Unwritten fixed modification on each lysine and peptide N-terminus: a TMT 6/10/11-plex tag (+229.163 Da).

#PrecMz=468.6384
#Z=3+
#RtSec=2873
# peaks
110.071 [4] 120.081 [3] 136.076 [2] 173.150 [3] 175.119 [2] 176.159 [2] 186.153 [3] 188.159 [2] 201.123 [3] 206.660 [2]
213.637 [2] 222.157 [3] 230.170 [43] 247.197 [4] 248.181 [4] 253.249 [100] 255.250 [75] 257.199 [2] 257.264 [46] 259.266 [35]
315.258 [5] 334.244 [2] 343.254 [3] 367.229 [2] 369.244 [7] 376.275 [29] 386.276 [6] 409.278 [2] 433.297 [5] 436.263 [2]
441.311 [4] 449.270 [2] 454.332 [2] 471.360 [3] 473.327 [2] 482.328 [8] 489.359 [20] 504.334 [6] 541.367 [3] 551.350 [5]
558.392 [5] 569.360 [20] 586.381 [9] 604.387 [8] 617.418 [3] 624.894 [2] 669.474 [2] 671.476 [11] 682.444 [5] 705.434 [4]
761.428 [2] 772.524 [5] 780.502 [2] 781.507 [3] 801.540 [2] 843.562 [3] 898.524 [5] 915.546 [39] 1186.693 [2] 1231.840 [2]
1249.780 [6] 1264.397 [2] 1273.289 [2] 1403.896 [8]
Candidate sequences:
1. RLSLTDLK (0.65)
2. RLSLTDIK (0.35)
Observed mass: 1402.893 Da
Interpreted peaks for the leading candidate:
| m/z | ion |
|---|---|
| 230.170 | intact tag |
| 915.546 | b6 |
| 376.275 | y1 |
| 569.360 | b3-NH3 |
| 489.359 | y2 |
| 586.381 | b3 |
| 1403.896 | p |
| 604.387 | y3 |
| 482.328 | b2-NH3 |
| 898.524 | b6-NH3 |
| 558.392 | a3 |
| 682.444 | b4-NH3 |
| 705.434 | y4 |
| 471.360 | a2 |
| 449.270 | b6-H2O^2 |

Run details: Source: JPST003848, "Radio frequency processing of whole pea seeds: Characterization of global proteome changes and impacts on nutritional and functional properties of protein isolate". The sample originates from Lathyrus oleraceus subsp. oleraceus. Conditions of this sample: material: seed protein isolate. Digest: trypsin. Acquisition was done on Q Exactive.